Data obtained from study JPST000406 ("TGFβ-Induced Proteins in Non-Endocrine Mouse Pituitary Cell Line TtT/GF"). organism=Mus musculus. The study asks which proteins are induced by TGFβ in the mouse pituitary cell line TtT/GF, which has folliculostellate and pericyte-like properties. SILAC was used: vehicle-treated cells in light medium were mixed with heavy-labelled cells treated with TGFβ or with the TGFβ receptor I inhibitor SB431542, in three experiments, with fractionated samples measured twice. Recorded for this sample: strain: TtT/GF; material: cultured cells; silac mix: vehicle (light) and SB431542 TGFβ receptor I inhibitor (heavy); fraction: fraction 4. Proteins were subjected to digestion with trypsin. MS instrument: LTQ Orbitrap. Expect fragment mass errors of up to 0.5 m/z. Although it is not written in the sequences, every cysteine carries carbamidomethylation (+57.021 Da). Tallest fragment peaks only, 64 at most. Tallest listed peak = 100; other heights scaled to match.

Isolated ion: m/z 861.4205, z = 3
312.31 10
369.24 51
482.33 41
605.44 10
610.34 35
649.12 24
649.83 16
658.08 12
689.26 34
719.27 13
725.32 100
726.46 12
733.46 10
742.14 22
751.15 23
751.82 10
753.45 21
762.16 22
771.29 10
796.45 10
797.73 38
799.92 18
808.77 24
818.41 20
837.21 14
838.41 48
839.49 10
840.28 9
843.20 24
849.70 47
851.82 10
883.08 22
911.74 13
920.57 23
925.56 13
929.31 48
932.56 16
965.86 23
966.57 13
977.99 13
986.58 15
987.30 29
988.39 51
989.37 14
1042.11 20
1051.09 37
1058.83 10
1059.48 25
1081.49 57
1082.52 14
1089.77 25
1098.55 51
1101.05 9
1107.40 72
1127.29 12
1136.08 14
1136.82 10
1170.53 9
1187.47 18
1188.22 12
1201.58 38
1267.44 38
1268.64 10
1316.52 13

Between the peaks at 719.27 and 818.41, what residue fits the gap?
The difference is 99.14, which corresponds to valine (V), residue mass 99.07.

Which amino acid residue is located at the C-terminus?
R (arginine).

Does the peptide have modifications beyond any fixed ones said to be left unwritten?
Yes: a heavy SILAC label on R22.

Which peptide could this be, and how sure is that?
YTEHSTVGLAQQWDQLDQLGMR(+6.02)
Match probability: 0.99

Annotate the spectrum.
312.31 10 unknown
369.24 51 y3
482.33 41 y4
605.44 10 unknown
610.34 35 y5
649.12 24 unknown
649.83 16 unknown
658.08 12 unknown
689.26 34 unknown
719.27 13 b6
725.32 100 y6
726.46 12 y6+i
733.46 10 unknown
742.14 22 unknown
751.15 23 unknown
751.82 10 b13^2
753.45 21 y12-H2O^2
762.16 22 unknown
771.29 10 unknown
796.45 10 unknown
797.73 38 y13^2
799.92 18 b14-H2O^2
808.77 24 b14^2
818.41 20 b7
837.21 14 unknown
838.41 48 y7
839.49 10 y7+i
840.28 9 unknown
843.20 24 unknown
849.70 47 unknown
851.82 10 unknown
883.08 22 y15^2
911.74 13 unknown
920.57 23 b16-H2O^2
925.56 13 unknown
929.31 48 b16^2
932.56 16 y16^2
965.86 23 unknown
966.57 13 y8
977.99 13 b17-H2O^2
986.58 15 unknown
987.30 29 unknown
988.39 51 b9
989.37 14 b9+i
1042.11 20 b18-H2O^2
1051.09 37 b18^2
1058.83 10 unknown
1059.48 25 b10
1081.49 57 y9
1082.52 14 y9+i
1089.77 25 unknown
1098.55 51 b19-H2O^2
1101.05 9 unknown
1107.40 72 b19^2
1127.29 12 unknown
1136.08 14 b20^2
1136.82 10 unknown
1170.53 9 unknown
1187.47 18 b11
1188.22 12 unknown
1201.58 38 b21^2
1267.44 38 y10
1268.64 10 y10+i
1316.52 13 unknown

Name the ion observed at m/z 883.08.
Assignment for m/z 883.08: y15^2, i.e. the last 15 residues (GLAQQWDQLDQLGMR), charge 2+.

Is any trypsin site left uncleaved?
None were missed.